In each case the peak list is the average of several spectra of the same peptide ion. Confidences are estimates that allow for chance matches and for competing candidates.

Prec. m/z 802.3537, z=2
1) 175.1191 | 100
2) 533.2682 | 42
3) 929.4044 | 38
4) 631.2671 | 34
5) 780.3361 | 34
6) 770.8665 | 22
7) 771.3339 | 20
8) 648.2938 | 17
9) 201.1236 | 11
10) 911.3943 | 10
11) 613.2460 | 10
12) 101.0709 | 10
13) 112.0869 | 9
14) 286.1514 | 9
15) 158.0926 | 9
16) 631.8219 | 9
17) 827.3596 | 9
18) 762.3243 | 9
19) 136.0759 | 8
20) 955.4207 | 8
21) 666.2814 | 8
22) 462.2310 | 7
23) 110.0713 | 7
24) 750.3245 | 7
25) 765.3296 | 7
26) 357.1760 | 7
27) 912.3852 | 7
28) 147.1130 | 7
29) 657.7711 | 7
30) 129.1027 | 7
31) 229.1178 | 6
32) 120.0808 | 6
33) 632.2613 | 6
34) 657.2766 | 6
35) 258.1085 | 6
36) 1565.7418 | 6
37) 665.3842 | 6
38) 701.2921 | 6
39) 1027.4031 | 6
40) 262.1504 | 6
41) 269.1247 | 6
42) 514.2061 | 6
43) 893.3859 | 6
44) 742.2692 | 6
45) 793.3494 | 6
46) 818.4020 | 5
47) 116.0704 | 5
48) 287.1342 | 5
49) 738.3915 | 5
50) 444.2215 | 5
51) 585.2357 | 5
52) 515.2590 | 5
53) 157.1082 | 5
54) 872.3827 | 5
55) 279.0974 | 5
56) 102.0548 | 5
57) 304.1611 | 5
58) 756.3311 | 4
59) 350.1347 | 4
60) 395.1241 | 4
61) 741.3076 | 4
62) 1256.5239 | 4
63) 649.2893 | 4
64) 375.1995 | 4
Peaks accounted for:
175.1191 y1
304.1611 y2
375.1995 y3
462.2310 y4
533.2682 y5
648.2938 y6
229.1178 b2
357.1760 b3
742.2692 b6
157.1082 y1-H2O
158.0926 y1-NH3
286.1514 y2-H2O
287.1342 y2-NH3
444.2215 y4-H2O
515.2590 y5-H2O
631.2671 y6-NH3
201.1236 a2
793.3494 precursor-H2O++
258.1085 EQ internal
101.0709 Imm-Q
102.0548 Imm-E
112.0869 Imm-R-NH3
120.0808 Imm-F
632.2613 y6-NH3 iso1
649.2893 y6 iso1
Leading candidate: VEQAFELTDASAER plus a potassium ion in place of a proton (+37.956 Da), site not determined, 0.99
Protein match: Aconitate hydratase B (acnB, P36683)
Organism: Escherichia coli

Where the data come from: Source species: Escherichia coli. Fragmentation was carried out by HCD.